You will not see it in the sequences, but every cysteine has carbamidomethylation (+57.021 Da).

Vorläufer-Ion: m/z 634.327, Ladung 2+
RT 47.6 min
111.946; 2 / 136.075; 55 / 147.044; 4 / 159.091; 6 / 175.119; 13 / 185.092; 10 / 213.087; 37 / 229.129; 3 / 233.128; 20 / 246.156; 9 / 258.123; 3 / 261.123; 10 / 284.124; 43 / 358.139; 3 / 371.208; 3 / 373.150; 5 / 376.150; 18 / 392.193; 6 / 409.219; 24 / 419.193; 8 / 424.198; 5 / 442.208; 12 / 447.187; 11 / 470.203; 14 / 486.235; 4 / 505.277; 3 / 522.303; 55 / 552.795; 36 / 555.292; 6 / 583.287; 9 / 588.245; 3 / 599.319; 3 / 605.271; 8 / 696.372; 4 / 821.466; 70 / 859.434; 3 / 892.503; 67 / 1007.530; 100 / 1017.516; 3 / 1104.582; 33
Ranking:
1. YPDAWLLYAR	near certain
Mods: none | Matched intensity: 94% | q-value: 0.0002 | Observed mass: 1266.639 Da | Specificity: one end was not made by the enzyme | Order not fixed by the main ion series: W5-L6
Peaks accounted for: y8 at 1007.530; y6 at 821.466; y7 at 892.503; y4 at 522.303; Y immonium at 136.075; internal PDA at 284.124; internal PD at 213.087; y9 2+ at 552.795; y9 at 1104.582; y3 at 409.219; a2 at 233.128; b3 at 376.150; internal PDAW at 470.203; y1 at 175.119; b4 at 447.187; internal PD-CO at 185.092; b2 at 261.123; y2 at 246.156; internal PDAWL at 583.287; a4 at 419.193; W immonium at 159.091; y3-NH3 at 392.193; internal DAW at 373.150; internal PDAWLL at 696.372; internal DAWL at 486.235; internal AW at 258.123; y2-NH3 at 229.129; y4-NH3 at 505.277; internal AWL at 371.208; b3-H2O at 358.139; b7 at 859.434

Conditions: The specimen is from Prevotella intermedia ATCC 25611 = DSM 20706. Anaerobic culture 24 h; membrane, vesicle and culture fluid fractions; partial TFMS deglycosylation; SDS-PAGE into 12 gel segments, in-gel trypsin digestion; nanoLC-MS/MS on Orbitrap Fusion Lumos with FAIMS (-25/-45 V), HCD and targeted CID. Sample details: strain: ATCC 25611; medium: brain-heart infusion and tryptic soy broth with hemin, vitamin K and cysteine; time: 24 h growth. The sample was digested using trypsin. The spectra come from Orbitrap Fusion Lumos, and fragmentation was by HCD.